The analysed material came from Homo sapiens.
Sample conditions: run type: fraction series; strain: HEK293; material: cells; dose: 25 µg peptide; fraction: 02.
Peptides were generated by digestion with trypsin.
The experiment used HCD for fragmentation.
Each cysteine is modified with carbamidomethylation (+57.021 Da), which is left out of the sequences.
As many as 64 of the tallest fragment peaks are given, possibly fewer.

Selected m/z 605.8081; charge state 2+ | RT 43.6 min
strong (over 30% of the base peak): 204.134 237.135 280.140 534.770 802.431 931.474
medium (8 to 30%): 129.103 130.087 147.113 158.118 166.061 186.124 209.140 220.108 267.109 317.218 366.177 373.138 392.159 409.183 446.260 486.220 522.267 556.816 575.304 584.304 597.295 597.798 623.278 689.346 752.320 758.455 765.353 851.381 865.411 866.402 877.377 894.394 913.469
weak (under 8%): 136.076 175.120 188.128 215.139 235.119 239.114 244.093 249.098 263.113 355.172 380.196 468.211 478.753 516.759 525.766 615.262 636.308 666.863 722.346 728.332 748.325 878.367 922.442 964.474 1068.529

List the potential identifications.
  (carb)-VHELNEEIGK, secure

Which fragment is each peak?
129.10 is y1-H2O, 130.09 is y1-NH3, 147.11 is y1, 186.12 is y2-H2O, 204.13 is y2, 239.11 is internal HE-CO, 244.09 is internal NE, 249.10 is internal HE-H2O, 267.11 is internal HE, 280.14 is b2, 317.22 is y3, 373.14 is internal NEE, 380.20 is internal HEL, 409.18 is b3, 446.26 is y4, 486.22 is internal ELNE, 522.27 is b4, 525.77 is y9-H2O 2+, 534.77 is y9 2+, 575.30 is y5, 597.30 is precursor-NH3 2+, 597.80 is precursor-NH3 2+ iso1, 636.31 is b5, 689.35 is y6, 748.33 is b6-NH3, 765.35 is b6, 802.43 is y7, 866.40 is a7, 877.38 is b7-NH3, 894.39 is b7, 913.47 is y8-H2O, 931.47 is y8, 1068.53 is y9